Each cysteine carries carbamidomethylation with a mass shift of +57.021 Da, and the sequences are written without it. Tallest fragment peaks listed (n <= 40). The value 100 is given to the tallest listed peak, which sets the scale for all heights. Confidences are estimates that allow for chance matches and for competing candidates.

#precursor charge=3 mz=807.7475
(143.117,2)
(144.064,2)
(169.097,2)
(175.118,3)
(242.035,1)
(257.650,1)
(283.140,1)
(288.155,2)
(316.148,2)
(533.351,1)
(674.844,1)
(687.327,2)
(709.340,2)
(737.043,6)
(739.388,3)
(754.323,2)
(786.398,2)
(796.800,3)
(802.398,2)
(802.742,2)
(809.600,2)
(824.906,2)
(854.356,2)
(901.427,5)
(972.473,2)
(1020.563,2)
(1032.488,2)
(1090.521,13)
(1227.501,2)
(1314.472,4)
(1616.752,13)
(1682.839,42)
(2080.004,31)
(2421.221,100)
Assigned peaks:
175.118 y1
1090.521 y11
687.327 y14^2
1682.839 y17
2080.004 y20
739.388 b6
2421.221 p
Proposed peptide: VNKPYHPLVPADSGRPTGGSTDR
Posterior probability: 0.60
Could also be: something unlisted - 0.40
Observed mass: 2420.221 Da

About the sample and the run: Source organism: Homo sapiens. Sample details: material: kidney glomeruli (laser-microdissected, FFPE biopsy); clinical group: minimal change disease. Protein cleavage by trypsin. Acquisition instrument: Q Exactive.